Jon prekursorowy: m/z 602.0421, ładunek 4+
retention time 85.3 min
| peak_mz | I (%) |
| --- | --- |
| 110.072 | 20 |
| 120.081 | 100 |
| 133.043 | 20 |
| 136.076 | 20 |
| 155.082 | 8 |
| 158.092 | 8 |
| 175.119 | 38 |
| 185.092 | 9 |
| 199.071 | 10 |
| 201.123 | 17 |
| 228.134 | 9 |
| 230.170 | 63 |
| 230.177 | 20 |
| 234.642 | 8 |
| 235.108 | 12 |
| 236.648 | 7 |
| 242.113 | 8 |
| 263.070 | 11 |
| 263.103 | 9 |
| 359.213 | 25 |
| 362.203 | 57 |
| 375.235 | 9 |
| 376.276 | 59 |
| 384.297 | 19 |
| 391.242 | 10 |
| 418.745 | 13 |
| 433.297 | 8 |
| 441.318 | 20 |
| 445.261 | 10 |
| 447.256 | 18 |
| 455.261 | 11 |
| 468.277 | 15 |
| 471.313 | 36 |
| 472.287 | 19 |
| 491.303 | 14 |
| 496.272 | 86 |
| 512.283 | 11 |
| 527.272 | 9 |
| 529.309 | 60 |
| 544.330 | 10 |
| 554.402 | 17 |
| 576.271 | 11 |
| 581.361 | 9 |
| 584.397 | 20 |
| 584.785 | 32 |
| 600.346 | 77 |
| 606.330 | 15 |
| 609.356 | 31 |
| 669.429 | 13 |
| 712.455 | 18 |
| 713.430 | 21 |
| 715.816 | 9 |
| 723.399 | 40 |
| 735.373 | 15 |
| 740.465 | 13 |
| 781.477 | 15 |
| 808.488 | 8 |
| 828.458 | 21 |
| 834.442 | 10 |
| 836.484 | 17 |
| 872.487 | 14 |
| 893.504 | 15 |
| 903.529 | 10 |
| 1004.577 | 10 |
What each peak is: y(1) (175.119) | y(3) (375.235) | y(4) (472.287) | y(4)++ (236.648) | y(5) (529.309) | y(6) (600.346) | y(7) (713.430) | y(8) (828.458) | b(1) (359.213) | b(2) (496.272) | b(3) (609.356) | b(4) (723.399) | b(4)++ (362.203) | b(5) (836.484) | b(5)++ (418.745) | b(6) (893.504) | b(6)++ (447.256) | b(7)++ (527.272) | b(8)++ (584.785) | b(10)++ (715.816) | y(1)-NH3 (158.092) | y(4)-NH3 (455.261) | y(4)-NH3++ (228.134) | y(5)-NH3 (512.283) | b(8)-NH3++ (576.271) | a(2) (468.277) | a(3) (581.361) | a(5) (808.488) | int(GP) (155.082) | int(PS) (185.092) | int(SI) (201.123) | int(DF-CO) (235.108) | int(GPS) (242.113) | int(DM(ox)) (263.070) | int(DF) (263.103) | imm(H) (110.072) | imm(F) (120.081) | imm(C(cam)) (133.043) | intact tag (230.170)
Suggested sequence: (tmt)-EHINLGC(cam)DM(ox)DFDIAGPSIR (prob. 99%)
Modifications: a TMT 6/10/11-plex tag on the N-terminus, carbamidomethylation on C7 and oxidation on M9
Molecular formula: C99[13C]4H162N27[15N]O34S2
Precursor mass error: +1.6 ppm
Bonds covered: 16 of 18
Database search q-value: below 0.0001
Source protein: Non-selective voltage-gated ion channel VDAC1 (VDAC1, P21796)
Position in protein: 121-139
Order taken from the database: M9-D10, S17-I18
Probable second peptide in the scan: (tmt)-LQIQC(cam)VVEDDK(tmt)/3 at m/z 602.34, with y(1) (376.276) | b(2) (471.313) | y(2) (491.303) | b(3) (584.397) | y(3) (606.330) | b(4) (712.455) | y(4) (735.373) | y(5) (834.442) | b(5) (872.487)

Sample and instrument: Source species: Homo sapiens. enzyme=trypsin. Acquired on Q Exactive HF with HCD.